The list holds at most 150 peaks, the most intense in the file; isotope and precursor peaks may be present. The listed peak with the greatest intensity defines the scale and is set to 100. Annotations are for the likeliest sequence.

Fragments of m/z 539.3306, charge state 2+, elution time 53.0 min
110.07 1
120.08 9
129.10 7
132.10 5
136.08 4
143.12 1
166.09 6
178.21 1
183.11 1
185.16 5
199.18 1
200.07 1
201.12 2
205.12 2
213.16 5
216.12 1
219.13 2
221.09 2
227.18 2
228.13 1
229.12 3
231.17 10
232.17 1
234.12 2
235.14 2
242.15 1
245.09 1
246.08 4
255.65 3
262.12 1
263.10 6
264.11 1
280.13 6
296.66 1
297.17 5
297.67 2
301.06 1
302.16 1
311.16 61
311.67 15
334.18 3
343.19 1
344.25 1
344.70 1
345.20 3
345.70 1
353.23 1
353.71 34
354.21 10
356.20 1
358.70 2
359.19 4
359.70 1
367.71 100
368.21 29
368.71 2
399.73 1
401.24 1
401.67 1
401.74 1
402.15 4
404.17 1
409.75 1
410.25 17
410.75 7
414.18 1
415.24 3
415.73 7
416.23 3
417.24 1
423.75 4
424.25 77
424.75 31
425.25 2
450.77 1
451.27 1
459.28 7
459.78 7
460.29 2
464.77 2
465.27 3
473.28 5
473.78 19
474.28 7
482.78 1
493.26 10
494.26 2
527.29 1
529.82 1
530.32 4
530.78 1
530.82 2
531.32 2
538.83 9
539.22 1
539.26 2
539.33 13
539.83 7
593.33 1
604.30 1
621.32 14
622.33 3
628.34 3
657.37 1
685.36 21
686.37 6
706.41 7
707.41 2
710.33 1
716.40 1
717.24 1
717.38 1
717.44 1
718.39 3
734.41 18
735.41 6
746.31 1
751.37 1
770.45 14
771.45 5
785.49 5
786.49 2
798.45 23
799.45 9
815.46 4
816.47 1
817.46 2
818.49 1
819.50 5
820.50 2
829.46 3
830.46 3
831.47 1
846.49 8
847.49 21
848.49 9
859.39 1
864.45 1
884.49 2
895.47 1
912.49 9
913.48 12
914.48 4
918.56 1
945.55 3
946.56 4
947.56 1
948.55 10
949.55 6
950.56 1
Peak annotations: 110.07 = imm(H), 132.10 = y1, 199.18 = internal IL-CO, 213.16 = y2-H2O, 227.18 = internal IL, 231.17 = y2, 232.17 = y2+i, 242.15 = internal QI, 302.16 = b5-H2O(2+), 311.16 = b5(2+), 311.67 = b5(2+)+i, 344.25 = y3, 356.20 = b3, 358.70 = b6-H2O(2+), 359.19 = b6-NH3(2+), 359.70 = b6-NH3(2+)+i, 367.71 = b6(2+), 368.21 = b6(2+)+i, 368.71 = b6(2+)+2i, 415.24 = b7-H2O(2+), 415.73 = b7-NH3(2+), 416.23 = b7-NH3(2+)+i, 424.25 = b7(2+), 424.75 = b7(2+)+i, 425.25 = b7(2+)+2i, 464.77 = b8-H2O(2+), 465.27 = b8-NH3(2+), 473.78 = b8(2+), 474.28 = b8(2+)+i, 493.26 = b4, 494.26 = b4+i, 530.32 = precursor-H2O(2+), 530.82 = precursor-H2O(2+)+i, 531.32 = precursor-H2O(2+)+2i, 539.33 = precursor(2+), 539.83 = precursor(2+)+i, 593.33 = a5, 621.32 = b5, 622.33 = b5+i, 706.41 = a6, 707.41 = a6+i, 716.40 = b6-H2O, 717.38 = b6-NH3, 734.41 = b6, 735.41 = b6+i, 819.50 = a7, 820.50 = a7+i, 847.49 = b7, 848.49 = b7+i, 918.56 = a8, 946.56 = b8, 947.56 = b8+i
Possible identities:
- QRAHQILVL - 0.98
Modified residues: none
Formula: C48H84N16O12
Monoisotopic mass: 1076.6455 Da
Precursor mass error: +1.1 ppm
Share of listed intensity explained: 58%
Bonds covered: 6 of 8
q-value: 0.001
Taxon: Homo sapiens
Stretches of unproven order: Q1-A3

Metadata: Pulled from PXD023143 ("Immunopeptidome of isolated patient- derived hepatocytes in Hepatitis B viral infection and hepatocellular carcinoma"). This one is from Homo sapiens. Sample conditions: extract: HLA-I bound peptides (immunoprecipitation). Which protease was used? None; the peptides were measured undigested. Fragmentation was carried out by HCD, with Orbitrap Fusion Lumos as the instrument.